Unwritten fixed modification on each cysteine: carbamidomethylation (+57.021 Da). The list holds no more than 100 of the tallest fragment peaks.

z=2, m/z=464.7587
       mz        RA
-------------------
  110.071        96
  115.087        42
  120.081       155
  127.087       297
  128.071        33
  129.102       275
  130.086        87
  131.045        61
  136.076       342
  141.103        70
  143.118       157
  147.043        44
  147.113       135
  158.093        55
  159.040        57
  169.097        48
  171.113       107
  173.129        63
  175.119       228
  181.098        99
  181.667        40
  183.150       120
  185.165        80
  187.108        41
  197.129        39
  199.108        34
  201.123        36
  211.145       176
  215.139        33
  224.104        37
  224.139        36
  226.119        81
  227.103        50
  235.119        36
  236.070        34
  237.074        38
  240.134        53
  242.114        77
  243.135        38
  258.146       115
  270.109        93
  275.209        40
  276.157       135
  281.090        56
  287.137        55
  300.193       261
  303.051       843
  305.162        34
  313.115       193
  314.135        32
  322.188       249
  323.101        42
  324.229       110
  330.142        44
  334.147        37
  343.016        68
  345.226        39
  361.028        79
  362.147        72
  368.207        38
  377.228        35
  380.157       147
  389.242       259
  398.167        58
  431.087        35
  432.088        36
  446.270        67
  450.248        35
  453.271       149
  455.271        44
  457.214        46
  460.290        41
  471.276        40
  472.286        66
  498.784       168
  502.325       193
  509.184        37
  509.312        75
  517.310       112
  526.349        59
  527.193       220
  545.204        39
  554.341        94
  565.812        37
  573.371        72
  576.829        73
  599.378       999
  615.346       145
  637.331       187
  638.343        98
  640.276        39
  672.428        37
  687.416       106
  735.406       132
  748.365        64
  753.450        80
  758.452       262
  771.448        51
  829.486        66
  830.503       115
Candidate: PGSGAGIIEK
Chance of being right: 0.70
Competing matches: none found
Explained peaks: 127.087 a2+, 129.102 y1-H2O+, 130.086 y1-NH3+, 147.113 y1+, 224.104 b3-H2O+, 242.114 b3+, 258.146 y2-H2O+, 276.157 y2+, 389.242 y3+, 502.325 y4+, 687.416 y7+

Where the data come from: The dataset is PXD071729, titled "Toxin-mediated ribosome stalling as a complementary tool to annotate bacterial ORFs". The sample under study is from Mycobacterium tuberculosis H37Rv. The protein sample was treated with trypsin for digestion. The instrument used was Orbitrap Eclipse.